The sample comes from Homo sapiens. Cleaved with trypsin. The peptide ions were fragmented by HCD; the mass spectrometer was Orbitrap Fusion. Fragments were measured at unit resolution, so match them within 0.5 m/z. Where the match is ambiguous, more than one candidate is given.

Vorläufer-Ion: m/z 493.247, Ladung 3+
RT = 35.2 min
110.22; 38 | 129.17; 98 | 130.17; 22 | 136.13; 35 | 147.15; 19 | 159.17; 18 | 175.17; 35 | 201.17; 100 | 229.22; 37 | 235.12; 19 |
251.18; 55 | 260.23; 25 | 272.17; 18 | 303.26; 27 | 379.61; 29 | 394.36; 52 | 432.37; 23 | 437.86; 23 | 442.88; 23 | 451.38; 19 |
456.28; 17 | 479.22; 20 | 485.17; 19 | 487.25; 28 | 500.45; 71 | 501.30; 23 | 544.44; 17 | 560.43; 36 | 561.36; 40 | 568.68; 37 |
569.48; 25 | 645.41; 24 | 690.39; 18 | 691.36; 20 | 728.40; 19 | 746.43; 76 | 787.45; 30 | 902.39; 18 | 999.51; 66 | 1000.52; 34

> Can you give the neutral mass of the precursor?
From (m/z − 1.00728) × 3 we get 1476.719 Da.

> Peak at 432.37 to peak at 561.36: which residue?
The gap amounts to 128.99; the matching residue is glutamate (E) at residue mass 129.04.

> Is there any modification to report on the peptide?
Yes, the peptide carries formylation on S6.

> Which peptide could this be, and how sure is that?
DLLHPS(+27.99)PEEEKR [0.90]

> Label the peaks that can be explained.
mz,ion
110.22,immonium H
175.17,y1
201.17,a2
229.22,b2
303.26,y2
379.61,y9+++
394.36,y6++
432.37,y3
442.88,y7-H2O++
479.22,b4
487.25,precursor-H2O+++
500.45,y8++
561.36,y4
568.68,y9++
690.39,y5
691.36,b6
787.45,y6
902.39,y7
999.51,y8
1000.52,y8 isotope

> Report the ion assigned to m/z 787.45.
That peak, m/z 787.45, is y6: the last 6 residues (PEEEKR), charge 1+.

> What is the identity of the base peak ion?
m/z 201.17, ion a2, the first 2 residues (DL), charge 1+, minus CO.

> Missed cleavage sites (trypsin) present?
Yes; the enzyme missed 1, after K11.

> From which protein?
Small ribosomal subunit protein eS27 (RPS27, P42677), residues 6 to 17.